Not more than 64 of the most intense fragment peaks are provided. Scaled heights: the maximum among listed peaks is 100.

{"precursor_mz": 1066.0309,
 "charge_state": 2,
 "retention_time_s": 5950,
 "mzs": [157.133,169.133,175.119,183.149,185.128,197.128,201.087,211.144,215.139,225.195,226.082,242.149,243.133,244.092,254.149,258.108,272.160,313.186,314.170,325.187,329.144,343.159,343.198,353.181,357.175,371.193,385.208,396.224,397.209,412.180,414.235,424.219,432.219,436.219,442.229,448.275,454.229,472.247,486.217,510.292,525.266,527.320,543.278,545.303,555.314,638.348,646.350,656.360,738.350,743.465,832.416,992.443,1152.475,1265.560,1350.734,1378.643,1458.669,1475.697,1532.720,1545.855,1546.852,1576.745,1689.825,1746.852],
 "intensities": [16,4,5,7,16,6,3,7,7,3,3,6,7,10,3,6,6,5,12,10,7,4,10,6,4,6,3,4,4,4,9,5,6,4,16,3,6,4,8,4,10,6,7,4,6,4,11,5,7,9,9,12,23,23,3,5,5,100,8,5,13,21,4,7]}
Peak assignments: y1+ +R at 175.119; y3+ +EQ at 432.219; y4+ +L at 545.303; y5+ +T at 646.350; y7+ +GE at 832.416; y8+ +C[+57.0215] at 992.443; y9+ +C[+57.0215] at 1152.475; y10+ +L at 1265.560; y11+ +I at 1378.643; y12+ +P at 1475.697; y12++ at 738.350; y13+ +T at 1576.745; y14+ +L at 1689.825; y15+ +G at 1746.852; b2+ +AI at 185.128; b3+ +E at 314.170; b4+ +A at 385.208; b5+ +G at 442.229; b6+ +L at 555.314; b7+ +T at 656.360; y12-NH3+ at 1458.669; b5-H2O+ at 424.219; b7-H2O+ at 638.348; a2+ at 157.133; a5+ at 414.235; a6+ at 527.320; PI-CO internal at 183.149; LT-H2O internal at 197.128; EA internal at 201.087; PI internal at 211.144; LT internal at 215.139; AGL internal at 242.149; IE internal at 243.133; GLT-H2O internal at 254.149; EQ internal at 258.108; GLT internal at 272.160; AGLT internal at 343.198; LEQ-H2O internal at 353.181; LEQ internal at 371.193
Peptide candidates: {"AIEAGLTPILC[+57.0215]C[+57.0215]GETLEQR": "high, 99%"}
Elemental formula: C89H151N25O31S2
Precursor error: +1.1 ppm
Explained intensity: 74%
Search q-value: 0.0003
Precursor neutral mass: 2130.047 Da
Order taken from the database: A1-I2, G13-E14, E17-Q18

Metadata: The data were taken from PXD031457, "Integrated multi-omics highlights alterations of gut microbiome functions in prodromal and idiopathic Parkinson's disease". Experimental condition: organism: human gut metagenome; material: feces. The peptides come from proteins digested with trypsin. For these measurements the instrument was Q Exactive HF.